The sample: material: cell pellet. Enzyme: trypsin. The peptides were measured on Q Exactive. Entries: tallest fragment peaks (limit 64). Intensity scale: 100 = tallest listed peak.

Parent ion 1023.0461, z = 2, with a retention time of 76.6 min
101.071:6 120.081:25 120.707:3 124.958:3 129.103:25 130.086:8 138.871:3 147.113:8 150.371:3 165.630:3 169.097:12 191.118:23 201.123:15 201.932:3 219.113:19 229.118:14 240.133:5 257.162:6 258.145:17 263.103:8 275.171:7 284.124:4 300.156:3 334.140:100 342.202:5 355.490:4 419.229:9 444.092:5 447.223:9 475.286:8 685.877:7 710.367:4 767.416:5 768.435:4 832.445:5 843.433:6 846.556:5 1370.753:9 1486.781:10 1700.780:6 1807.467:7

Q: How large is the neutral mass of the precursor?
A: By the relation M = (m/z − 1.00728) × 2, M is 2044.078 Da.

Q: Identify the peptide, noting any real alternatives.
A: AFDLIDPALKEIDESLQK
Probability: 99%

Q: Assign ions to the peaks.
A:
m/z 101.071: imm Q
m/z 120.081: imm F
m/z 129.103: y1-H2O
m/z 130.086: y1-NH3
m/z 147.113: y1
m/z 169.097: internal PA
m/z 191.118: a2
m/z 201.123: internal SL
m/z 219.113: b2
m/z 229.118: internal DL
m/z 257.162: y2-H2O
m/z 258.145: y2-NH3
m/z 263.103: internal FD
m/z 275.171: y2
m/z 284.124: internal DPA
m/z 334.140: b3
m/z 342.202: internal DLI
m/z 419.229: a4
m/z 447.223: b4
m/z 475.286: y4
m/z 685.877: y12 2+
m/z 832.445: y7
m/z 843.433: b8
m/z 1370.753: y12

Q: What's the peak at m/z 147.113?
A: The ion y1 gives the peak at m/z 147.113; it corresponds to the last residue (K), charge 1+.

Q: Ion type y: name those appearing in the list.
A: y1, y2, y4, y7 and y12.

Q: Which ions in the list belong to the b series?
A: b2, b3, b4 and b8.